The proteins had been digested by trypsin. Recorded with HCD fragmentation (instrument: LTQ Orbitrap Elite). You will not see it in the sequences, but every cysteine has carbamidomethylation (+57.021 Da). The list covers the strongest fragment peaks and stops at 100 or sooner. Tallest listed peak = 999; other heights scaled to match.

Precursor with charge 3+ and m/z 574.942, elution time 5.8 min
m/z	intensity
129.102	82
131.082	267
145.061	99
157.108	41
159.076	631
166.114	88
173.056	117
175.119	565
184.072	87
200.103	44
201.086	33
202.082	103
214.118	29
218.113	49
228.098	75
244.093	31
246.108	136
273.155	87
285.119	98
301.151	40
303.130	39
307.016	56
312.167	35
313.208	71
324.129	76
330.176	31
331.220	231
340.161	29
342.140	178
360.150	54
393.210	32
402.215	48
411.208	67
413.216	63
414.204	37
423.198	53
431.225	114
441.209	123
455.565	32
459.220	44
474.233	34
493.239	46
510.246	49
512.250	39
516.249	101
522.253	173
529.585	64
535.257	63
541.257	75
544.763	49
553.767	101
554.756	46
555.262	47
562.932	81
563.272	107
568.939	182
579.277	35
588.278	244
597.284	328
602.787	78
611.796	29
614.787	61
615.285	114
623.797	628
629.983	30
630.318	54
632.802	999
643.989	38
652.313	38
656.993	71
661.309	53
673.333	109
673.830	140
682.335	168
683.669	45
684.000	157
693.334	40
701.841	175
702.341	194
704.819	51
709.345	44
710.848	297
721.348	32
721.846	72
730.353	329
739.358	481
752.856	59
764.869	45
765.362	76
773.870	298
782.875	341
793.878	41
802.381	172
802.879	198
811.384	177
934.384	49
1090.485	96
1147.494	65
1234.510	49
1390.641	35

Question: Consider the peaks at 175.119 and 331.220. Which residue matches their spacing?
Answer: The match is arginine (R): gap 156.101, residue mass 156.101.

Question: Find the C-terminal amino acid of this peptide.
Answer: It is arginine (R).

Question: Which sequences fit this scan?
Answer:
- TGSGGVASSSESNRDRR - very strong

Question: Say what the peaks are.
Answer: 131.08 -> a2, 145.06 -> internal-GS, 157.11 -> y1-H2O, 159.08 -> b2, 166.11 -> y2++, 175.12 -> y1, 184.07 -> internal-SN-H2O, 202.08 -> internal-SN, 214.12 -> internal-GGV, 218.11 -> a3, 228.10 -> b3-H2O, 246.11 -> b3, 285.12 -> b4-H2O, 301.15 -> internal-SGGV, 303.13 -> b4, 313.21 -> y2-H2O, 331.22 -> y2, 342.14 -> b5-H2O, 360.15 -> b5, 393.21 -> y6-H2O++, 402.22 -> y6++, 431.23 -> a6, 441.21 -> b6-H2O, 459.22 -> b6, 493.24 -> y14+++, 512.25 -> b7-H2O, 522.25 -> y15+++, 541.26 -> y16+++, 544.76 -> y9-H2O++, 553.77 -> y9++, 568.94 -> prec-H2O+++, 588.28 -> y10-H2O++, 597.28 -> y10++, 623.80 -> y11-H2O++, 632.80 -> y11++, 673.33 -> y12-H2O++, 673.83 -> y12-NH3++, 682.34 -> y12++, 701.84 -> y13-H2O++, 702.34 -> y13-NH3++, 710.85 -> y13++, 730.35 -> y14-H2O++, 739.36 -> y14++, 773.87 -> y15-H2O++, 782.88 -> y15++, 802.38 -> y16-H2O++, 802.88 -> y16-NH3++, 811.38 -> y16++